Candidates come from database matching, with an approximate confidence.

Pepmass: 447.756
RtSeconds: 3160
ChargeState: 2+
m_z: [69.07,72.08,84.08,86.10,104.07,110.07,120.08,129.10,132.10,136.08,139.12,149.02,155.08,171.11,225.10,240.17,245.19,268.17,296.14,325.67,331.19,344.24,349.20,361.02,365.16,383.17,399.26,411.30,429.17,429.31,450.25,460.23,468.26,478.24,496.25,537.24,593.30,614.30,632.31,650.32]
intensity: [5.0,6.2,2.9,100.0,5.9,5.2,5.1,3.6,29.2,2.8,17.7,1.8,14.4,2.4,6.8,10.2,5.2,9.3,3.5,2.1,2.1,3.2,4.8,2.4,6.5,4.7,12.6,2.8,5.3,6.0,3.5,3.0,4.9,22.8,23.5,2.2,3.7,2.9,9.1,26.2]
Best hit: HSASIPGIL
ID confidence: 99%
Modified residues: none
Molecular formula: C40H67N11O12
Monoisotopic mass: 893.4971 Da
Explained intensity: 75%
Bonds covered: 7 of 8
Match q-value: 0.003
Stretches of unproven order: H1-S2
Fragment assignments: imm. L/I = 86.10, y1 = 132.10, b7 = 650.32, b5 = 496.25, b5-H2O = 478.24, internal PG = 155.08, y4 = 399.26, internal IPG = 268.17, b7-H2O = 632.31, b2 = 225.10, b4-H2O = 365.16, y2 = 245.19, imm. H = 110.07, a5 = 468.26, b4 = 383.17, b6 = 593.30, b3 = 296.14, internal GI = 171.11, b7^2 = 325.67

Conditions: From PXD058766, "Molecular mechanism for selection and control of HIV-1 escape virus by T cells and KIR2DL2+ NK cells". Species in the dataset: Homo sapiens and Human immunodeficiency virus 1. Sample conditions: strain: CD4.221-C*12:02; material: B lymphoblastoid cells; treatment: HIV-1 NL4-3 PolV472A infection; genotype: virus Pol V472A mutant; time: 3 days post infection; extract: HLA class I peptides (W6/32 immunoprecipitation); fraction: even fraction pool. Sample preparation did not include digestion with a protease. The instrument was Q Exactive HF.